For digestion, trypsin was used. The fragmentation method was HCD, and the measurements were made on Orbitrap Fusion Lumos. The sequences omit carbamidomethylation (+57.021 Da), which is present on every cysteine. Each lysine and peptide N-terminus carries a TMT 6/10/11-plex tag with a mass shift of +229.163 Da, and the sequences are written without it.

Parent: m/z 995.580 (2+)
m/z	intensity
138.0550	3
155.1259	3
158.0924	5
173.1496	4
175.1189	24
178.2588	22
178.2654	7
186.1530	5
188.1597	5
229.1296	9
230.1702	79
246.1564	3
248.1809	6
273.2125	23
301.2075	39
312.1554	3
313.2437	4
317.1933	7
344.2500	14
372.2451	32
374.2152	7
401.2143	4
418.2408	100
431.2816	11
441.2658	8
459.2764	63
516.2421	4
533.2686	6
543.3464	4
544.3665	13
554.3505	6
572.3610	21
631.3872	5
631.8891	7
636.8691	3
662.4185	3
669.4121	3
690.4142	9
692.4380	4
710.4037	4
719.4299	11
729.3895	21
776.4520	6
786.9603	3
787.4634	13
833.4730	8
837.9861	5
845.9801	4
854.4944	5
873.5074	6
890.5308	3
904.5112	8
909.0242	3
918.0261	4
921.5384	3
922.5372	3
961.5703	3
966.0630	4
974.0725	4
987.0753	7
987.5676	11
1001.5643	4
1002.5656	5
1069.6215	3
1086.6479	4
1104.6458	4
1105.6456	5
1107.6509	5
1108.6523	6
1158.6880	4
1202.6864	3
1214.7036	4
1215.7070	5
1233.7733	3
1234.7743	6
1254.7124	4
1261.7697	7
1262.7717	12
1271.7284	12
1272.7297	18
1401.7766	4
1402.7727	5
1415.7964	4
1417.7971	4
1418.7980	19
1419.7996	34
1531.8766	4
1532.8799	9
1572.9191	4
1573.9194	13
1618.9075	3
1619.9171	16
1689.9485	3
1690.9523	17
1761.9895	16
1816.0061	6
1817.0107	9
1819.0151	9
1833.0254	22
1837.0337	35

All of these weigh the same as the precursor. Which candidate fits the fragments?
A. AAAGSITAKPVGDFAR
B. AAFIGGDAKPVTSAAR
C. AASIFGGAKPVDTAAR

AASIFGGAKPVDTAAR (C).

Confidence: near certain, 99%
Peak annotations: y1-NH3 at 158.0924, y1 at 175.1189, y2-NH3 at 229.1296, tag ion at 230.1702, y2 at 246.1564, a1 at 273.2125, b1 at 301.2075, internal-PVD at 312.1554, y3 at 317.1933, a2 at 344.2500, b2 at 372.2451, y4-NH3 at 401.2143, y4 at 418.2408, a3 at 431.2816, b3-H2O at 441.2658, b3 at 459.2764, y5-NH3 at 516.2421, y5 at 533.2686, internal-GGAK at 543.3464, a4 at 544.3665, b4-H2O at 554.3505, b4 at 572.3610, b9++ at 631.3872, b9++ iso1 at 631.8891, internal-KPVD at 669.4121, b5 at 719.4299, y7 at 729.3895, b6 at 776.4520, b12++ at 786.9603, b7 at 833.4730, b8 at 904.5112, y8-NH3 at 1069.6215, y8 at 1086.6479, y10 at 1214.7036, y10 iso1 at 1215.7070, a9 at 1233.7733, y11-NH3 at 1254.7124, b9 at 1261.7697, y11 at 1271.7284, y11 iso1 at 1272.7297, y12-NH3 at 1401.7766, y12-NH3 iso1 at 1402.7727, y12 at 1418.7980, y13 at 1531.8766, b12 at 1572.9191, y14 at 1618.9075, y15 at 1689.9485